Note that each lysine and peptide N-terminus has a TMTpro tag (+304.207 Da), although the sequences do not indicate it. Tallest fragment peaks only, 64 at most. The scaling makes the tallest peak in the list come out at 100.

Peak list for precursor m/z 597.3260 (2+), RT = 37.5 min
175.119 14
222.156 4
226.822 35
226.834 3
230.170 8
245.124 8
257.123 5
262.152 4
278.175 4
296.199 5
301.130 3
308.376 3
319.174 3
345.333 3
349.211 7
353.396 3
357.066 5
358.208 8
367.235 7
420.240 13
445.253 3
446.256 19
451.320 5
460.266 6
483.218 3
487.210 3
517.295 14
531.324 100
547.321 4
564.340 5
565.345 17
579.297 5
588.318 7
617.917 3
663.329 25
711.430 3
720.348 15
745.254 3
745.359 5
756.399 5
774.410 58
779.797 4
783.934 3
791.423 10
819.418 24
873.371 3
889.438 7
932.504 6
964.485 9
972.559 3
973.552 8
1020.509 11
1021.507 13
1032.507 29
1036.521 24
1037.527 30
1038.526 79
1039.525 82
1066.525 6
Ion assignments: 175.119 is y1, 245.124 is y2-NH3, 262.152 is y2, 358.208 is y3-NH3, 420.240 is b1, 531.324 is y5, 588.318 is parent-H2O++, 663.329 is b4, 720.348 is b5, 756.399 is y8-H2O, 774.410 is y8, 791.423 is a6, 819.418 is b6, 932.504 is b7
Putative IDs: {"DGADGVISR": "99%"}
Elemental formula: C43[13C]7H85N13[15N]2O18 | Monoisotopic mass: 1192.6373 Da | Mass error: +0.2 ppm | Explained intensity: 37% | Backbone bonds with an ion: 6 of 8 | Stretches of unproven order: G2-D4

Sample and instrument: The enzyme used for digestion was trypsin. Spectra were acquired on Orbitrap Fusion Lumos.